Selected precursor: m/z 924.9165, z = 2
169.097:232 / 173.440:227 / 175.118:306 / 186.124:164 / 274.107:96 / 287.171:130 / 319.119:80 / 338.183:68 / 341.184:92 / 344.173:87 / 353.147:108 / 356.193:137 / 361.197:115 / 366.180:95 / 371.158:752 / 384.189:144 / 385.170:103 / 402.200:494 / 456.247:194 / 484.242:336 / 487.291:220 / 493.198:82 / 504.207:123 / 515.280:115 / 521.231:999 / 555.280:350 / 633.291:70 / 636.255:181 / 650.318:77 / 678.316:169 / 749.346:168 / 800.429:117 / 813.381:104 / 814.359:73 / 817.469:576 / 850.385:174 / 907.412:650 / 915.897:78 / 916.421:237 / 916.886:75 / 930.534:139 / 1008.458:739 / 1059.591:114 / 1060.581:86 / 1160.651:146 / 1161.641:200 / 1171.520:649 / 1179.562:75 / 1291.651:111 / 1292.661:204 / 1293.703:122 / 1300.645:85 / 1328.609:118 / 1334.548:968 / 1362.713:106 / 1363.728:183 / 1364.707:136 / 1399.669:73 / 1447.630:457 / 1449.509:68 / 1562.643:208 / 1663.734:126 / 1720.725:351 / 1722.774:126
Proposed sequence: KGTDIM[Dioxidation]YTGTLDC[Carbamidomethyl]WR 90%
Chemical formula: C78H121N21O27S2 | Calculated mass: 1847.8182 Da | Mass error: +0.1 ppm | Matched intensity: 59% | Backbone bonds with an ion: 14 of 14 | Neutral mass: 1847.818 Da | Order not shown by the fragments: none
Peak annotations:
b2-NH3: 169.097
y1: 175.118
b2: 186.124
b3: 287.171
y2-NH3: 344.173
y2: 361.197
b4-H2O: 384.189
b4-NH3: 385.170
b4: 402.200
a5: 487.291
int(TDIM[Dioxidation]): 493.198
y3-NH3: 504.207
b5: 515.280
y3: 521.231
y4: 636.255
a6: 650.318
b6: 678.316
y5: 749.346
y6: 850.385
y7: 907.412
precursor-H2O++: 915.897
y8: 1008.458
y9: 1171.520
b12: 1328.609
y10: 1334.548
y11: 1447.630
y12: 1562.643
y13: 1663.734
y14: 1720.725

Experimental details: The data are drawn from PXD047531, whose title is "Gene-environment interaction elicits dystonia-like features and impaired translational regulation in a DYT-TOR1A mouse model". The biological material was derived from Mus musculus. Experimental condition: material: cerebral cortex; treatment: naive (no nerve injury); fraction: 5. Peptides were produced with trypsin as the protease. MS/MS on Orbitrap Fusion, fragmentation by HCD.